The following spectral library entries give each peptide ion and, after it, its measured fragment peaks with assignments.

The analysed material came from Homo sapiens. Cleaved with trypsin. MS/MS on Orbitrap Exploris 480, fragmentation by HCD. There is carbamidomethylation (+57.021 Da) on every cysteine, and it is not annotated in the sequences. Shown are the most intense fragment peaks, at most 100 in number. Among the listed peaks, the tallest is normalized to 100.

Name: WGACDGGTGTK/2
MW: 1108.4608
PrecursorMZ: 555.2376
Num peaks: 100
120.0807 4
126.0549 5
129.0657 3
129.1021 33 y1-H2O
130.0650 58
130.0842 8 y1-NH3
131.0813 7
132.0808 15
133.0430 8 Imm-C(cam)
136.0754 8
147.1129 16 y1
157.0606 3
159.0768 5
159.0915 100 Imm-W
160.0774 3
170.0601 33
170.0774 3
171.0927 2
175.1184 10
175.5543 3
183.0762 2
187.0866 4
187.1080 7
199.0863 4
200.1027 3
211.1193 3
226.0838 2
226.1189 3
227.0074 6
227.0815 14
243.1074 2
244.1078 11 b2
246.1224 2
248.1610 3 y2
255.1448 11
270.1241 7
272.1714 12
290.6452 3
298.1179 5
299.1575 6
305.1815 5 y3
315.1457 7 b3
365.6790 2
373.2182 5
406.2274 4 y4
427.1222 2
431.2144 7
436.2038 3
443.2354 3
453.2076 3
463.2484 5 y5
470.2360 4
482.1725 2
487.2618 23
511.2638 2
513.3126 4
520.2723 19 y6
537.2121 5
546.2975 2
546.7210 6 precursor-NH3^2
580.2775 3
597.3110 4
598.2955 15
615.3207 25
616.3145 9
617.3052 4
635.2970 11 y7
657.3231 4
662.3252 5
663.3204 2
669.3313 3
675.3441 6
685.3268 14
686.3542 24
703.3373 11
730.3510 2
732.3690 3
755.3665 2
756.3652 6
758.3685 4
760.3544 3
773.3890 25
776.3676 10
777.3536 5
795.3279 16 y8
811.3743 3
829.3761 9
847.3845 6
848.3675 4 y9-H2O
861.4131 7
866.3677 15 y9
889.4132 4
905.3868 4 y10-H2O
923.3846 33 y10
934.4476 3
948.4453 2
958.4361 4
959.4557 3
976.4488 4
1019.4887 4
Chance of being right: 0.99